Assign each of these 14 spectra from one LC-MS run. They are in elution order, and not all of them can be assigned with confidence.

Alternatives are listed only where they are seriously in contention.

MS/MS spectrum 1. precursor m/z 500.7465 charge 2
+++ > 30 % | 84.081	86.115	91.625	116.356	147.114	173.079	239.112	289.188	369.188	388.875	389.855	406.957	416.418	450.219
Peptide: THQAEWTK (45%) or another sequence or form (55%)
Peaks accounted for: b_2 239.112, K-NH3 immonium 84.081, y_1 147.114, y_7 2+ 450.219

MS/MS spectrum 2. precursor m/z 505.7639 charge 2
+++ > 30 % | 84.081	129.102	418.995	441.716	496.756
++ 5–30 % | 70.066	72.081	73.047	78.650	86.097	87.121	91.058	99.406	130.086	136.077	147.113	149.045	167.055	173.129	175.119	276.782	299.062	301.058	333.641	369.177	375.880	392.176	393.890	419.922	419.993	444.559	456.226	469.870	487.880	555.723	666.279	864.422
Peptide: no confident match

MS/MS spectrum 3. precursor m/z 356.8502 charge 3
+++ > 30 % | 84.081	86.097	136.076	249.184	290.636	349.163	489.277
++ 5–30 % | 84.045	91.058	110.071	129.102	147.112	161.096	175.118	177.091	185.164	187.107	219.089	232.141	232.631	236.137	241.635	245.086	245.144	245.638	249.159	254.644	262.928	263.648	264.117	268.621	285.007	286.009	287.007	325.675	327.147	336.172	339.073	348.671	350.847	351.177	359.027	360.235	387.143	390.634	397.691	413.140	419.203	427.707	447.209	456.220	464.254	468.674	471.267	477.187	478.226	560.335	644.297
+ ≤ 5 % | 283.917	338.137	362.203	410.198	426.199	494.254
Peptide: no reliable match

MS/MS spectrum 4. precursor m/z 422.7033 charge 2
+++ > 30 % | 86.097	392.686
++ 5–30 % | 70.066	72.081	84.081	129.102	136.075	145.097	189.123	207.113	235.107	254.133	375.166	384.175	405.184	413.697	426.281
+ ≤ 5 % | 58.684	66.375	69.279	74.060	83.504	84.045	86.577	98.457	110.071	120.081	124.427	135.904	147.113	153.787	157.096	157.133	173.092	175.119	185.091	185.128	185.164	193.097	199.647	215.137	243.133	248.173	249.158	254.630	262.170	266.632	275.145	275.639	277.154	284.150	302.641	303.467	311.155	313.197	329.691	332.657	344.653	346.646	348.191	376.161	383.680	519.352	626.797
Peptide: unassigned

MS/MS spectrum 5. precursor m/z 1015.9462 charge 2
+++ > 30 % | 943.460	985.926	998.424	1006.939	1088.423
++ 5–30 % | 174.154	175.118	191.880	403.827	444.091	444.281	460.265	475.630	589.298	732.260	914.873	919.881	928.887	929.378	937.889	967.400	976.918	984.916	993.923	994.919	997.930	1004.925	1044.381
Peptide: unidentified

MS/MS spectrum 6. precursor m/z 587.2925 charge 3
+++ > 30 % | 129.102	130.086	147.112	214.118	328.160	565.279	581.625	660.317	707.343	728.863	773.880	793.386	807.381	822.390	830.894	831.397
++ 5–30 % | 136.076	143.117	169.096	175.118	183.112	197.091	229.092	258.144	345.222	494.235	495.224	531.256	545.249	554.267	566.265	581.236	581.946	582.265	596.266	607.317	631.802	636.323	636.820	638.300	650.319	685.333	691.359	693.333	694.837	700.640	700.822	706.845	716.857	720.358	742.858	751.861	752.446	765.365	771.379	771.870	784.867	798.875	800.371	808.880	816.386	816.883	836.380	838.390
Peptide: KEVQENEKTNFHEK (45%) or another sequence or form (55%)
Peaks accounted for: y_1-H2O 129.102, b_13 2+ 807.381, y_1 147.112, y_1-NH3 130.086, y_12 2+ 751.861, b_12 2+ 742.858, y_10 2+ 638.300, y_13 2+ iso1 816.883, b_2 258.144, y_13 2+ 816.386, b_13-NH3 2+ 798.875

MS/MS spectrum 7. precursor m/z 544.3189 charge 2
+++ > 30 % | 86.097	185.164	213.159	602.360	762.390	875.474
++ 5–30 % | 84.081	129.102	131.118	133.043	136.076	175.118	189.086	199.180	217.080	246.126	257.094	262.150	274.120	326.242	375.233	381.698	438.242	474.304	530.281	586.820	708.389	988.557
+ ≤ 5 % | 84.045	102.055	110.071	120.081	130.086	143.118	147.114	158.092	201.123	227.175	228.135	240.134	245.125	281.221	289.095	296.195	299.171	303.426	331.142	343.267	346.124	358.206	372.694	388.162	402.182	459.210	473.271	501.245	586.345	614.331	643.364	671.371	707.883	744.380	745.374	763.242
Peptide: none found

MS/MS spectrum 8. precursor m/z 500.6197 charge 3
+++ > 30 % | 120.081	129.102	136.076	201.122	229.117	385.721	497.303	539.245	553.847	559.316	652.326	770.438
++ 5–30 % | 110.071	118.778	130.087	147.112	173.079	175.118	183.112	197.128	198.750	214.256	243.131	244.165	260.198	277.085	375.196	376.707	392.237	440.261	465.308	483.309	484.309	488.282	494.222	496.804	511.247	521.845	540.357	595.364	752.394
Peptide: SLDQVLDKNINLK (60%) or another sequence or form (40%)
Peaks accounted for: b_2 201.122, y_1-H2O 129.102, y_1 147.112, y_4 2+ 244.165, b_2-H2O 183.112, y_1-NH3 130.087, y_2 260.198

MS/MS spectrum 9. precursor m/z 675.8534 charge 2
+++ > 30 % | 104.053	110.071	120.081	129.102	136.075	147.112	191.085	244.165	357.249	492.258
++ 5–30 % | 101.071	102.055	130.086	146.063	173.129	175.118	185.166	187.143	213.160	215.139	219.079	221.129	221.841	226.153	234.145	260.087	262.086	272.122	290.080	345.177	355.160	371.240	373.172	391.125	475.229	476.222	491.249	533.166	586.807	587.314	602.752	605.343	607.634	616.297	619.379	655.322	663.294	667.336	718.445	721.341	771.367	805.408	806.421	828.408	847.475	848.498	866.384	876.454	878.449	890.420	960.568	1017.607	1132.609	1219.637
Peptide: no reliable match

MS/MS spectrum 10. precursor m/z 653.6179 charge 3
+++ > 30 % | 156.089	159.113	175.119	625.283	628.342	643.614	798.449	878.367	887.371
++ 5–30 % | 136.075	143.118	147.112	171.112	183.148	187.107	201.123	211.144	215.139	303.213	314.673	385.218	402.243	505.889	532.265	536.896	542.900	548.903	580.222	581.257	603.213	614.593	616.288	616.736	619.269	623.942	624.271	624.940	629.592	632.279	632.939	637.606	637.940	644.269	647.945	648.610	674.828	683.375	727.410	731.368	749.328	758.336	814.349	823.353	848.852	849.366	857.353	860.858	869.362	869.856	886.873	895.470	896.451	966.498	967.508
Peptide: no peptide assigned

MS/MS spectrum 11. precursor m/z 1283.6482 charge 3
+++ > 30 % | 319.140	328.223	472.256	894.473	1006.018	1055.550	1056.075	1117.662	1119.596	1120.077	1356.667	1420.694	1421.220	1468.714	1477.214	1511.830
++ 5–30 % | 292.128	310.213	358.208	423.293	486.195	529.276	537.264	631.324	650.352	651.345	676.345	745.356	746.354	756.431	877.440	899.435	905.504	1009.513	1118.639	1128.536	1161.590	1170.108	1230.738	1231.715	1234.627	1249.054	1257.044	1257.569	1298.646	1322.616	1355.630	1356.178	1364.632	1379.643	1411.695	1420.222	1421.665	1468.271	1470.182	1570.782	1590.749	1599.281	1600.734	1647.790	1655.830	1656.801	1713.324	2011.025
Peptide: none found

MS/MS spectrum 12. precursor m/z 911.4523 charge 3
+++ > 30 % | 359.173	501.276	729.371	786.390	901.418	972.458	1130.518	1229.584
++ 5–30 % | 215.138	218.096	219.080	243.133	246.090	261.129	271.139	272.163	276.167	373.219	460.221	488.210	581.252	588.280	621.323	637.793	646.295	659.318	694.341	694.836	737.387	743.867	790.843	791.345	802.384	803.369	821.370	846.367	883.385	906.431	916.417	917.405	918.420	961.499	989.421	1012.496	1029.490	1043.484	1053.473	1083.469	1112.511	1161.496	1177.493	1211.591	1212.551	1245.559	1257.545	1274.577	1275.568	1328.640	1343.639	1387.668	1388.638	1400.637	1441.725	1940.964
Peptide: unidentified

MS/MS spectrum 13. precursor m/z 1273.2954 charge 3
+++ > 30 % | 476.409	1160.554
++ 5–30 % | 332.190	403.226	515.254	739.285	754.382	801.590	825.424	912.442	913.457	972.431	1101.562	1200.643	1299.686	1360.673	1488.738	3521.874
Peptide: unknown

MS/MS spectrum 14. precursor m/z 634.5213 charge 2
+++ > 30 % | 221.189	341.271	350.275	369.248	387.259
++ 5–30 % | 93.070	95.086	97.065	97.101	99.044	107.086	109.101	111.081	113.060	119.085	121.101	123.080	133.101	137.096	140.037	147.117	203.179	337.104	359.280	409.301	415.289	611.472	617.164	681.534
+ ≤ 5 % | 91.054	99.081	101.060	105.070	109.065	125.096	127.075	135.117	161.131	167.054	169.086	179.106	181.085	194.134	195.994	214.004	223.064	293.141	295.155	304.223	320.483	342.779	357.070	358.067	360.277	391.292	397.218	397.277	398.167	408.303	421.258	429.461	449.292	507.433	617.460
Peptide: none found

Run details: Sample species: Bacillus atrophaeus ATCC 9372. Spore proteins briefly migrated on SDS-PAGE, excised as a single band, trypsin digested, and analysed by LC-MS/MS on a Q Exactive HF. Sample details: strain: ATCC 9372; material: spores; extract: SDS-PAGE single band, trypsin digest. Peptides were generated by digestion with trypsin. The spectra were recorded on Q Exactive HF.